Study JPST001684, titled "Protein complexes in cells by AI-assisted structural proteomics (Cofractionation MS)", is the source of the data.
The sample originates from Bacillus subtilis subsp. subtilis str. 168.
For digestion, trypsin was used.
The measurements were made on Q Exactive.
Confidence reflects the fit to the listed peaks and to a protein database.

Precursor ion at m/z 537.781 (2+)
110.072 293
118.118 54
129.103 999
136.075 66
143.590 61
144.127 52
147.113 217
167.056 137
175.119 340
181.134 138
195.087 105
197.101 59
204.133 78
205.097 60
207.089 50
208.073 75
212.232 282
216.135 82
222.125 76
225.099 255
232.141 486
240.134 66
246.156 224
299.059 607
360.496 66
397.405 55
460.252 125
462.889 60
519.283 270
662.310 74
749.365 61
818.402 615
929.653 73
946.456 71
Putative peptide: KQGVSDLDGR (0.99)
Modifications: none; Elemental formula: C43H75N15O17; Intensity explained: 28%; Backbone bonds with an ion: 6 of 9; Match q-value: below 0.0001; Observed mass: 1073.547 Da
Assigned peaks:
175.12  y1
232.14  y2
240.13  b2-NH3
460.25  y4
662.31  y6
818.40  y8
946.46  y9